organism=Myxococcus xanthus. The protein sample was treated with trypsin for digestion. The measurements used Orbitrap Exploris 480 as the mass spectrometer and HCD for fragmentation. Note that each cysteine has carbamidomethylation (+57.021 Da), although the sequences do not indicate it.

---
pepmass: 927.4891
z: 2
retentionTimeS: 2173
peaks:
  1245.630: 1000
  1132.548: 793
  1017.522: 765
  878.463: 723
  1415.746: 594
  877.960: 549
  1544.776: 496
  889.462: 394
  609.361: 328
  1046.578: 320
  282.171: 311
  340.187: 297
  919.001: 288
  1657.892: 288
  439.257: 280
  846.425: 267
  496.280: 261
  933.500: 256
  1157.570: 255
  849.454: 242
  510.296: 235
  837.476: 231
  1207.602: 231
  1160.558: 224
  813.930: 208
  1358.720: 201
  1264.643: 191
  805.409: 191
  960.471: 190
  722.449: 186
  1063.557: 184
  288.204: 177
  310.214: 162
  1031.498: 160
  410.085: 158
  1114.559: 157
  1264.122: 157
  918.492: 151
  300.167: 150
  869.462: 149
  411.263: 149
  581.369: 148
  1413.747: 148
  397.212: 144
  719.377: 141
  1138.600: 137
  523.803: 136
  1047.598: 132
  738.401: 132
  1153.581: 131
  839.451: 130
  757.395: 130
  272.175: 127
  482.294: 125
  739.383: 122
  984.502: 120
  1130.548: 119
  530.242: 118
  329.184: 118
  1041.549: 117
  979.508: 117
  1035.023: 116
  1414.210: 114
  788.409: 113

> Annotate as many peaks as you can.
288.204 (y2+) | 788.409 (y6+) | 889.462 (y7+) | 1017.522 (y9+) | 1132.548 (y10+) | 1245.630 (y11+) | 1358.720 (y12+) | 1415.746 (y13+) | 1544.776 (y14+) | 1657.892 (y15+) | 877.960 (y16++) | 310.214 (b3+) | 439.257 (b4+) | 496.280 (b5+) | 609.361 (b6+) | 722.449 (b7+) | 837.476 (b8+) | 1114.559 (y10-H2O+) | 869.462 (y16-NH3++) | 411.263 (a4+) | 581.369 (a6+) | 918.492 (precursor-H2O++) | 919.001 (precursor-NH3++) | 340.187 (int PIE) | 397.212 (int PIEG) | 510.296 (int PIEGL) | 878.463 (y16++ 13C)

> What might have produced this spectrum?
  VPIEGLLDGATEELELR (90%)

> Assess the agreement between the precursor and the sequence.
The computed m/z is 927.4964; the error is therefore -7.8 ppm.

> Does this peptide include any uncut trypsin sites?
None.